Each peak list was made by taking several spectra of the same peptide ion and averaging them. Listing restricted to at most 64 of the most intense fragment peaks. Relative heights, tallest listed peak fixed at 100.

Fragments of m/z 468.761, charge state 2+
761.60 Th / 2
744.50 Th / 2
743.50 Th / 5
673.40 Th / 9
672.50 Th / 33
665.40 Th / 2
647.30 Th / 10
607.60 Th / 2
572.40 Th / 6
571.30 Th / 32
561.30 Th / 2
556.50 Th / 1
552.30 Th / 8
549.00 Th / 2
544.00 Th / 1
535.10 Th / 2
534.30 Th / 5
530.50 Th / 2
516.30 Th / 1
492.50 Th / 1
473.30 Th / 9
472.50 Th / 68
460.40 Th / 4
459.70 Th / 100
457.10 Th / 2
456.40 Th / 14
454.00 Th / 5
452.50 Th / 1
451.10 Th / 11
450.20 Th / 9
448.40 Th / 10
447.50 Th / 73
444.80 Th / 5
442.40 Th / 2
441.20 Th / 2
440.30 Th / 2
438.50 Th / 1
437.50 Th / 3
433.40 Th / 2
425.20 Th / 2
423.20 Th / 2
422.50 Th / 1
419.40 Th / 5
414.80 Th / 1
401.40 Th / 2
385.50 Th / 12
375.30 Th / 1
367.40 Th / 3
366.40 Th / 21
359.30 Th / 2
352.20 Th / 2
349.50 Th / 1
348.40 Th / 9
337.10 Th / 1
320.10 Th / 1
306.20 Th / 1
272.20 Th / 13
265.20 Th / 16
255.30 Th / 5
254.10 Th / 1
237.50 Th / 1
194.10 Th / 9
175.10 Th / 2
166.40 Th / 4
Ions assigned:
mz,ion
472.50,y4
672.50,y6 +SI
265.20,b2 +YT
534.30,a5
459.70,prec-H2O^2+
673.40,y6 isotope
What it could be:
* YTSIPSLR 90%
Mods: none
Bond coverage: 2 of 7
Order taken from the database: Y1-T2, S3-I4, P5-R8

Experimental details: Species: Schizosaccharomyces pombe. These are CID spectra. Fragments were measured at unit resolution, so match them within 0.5 m/z.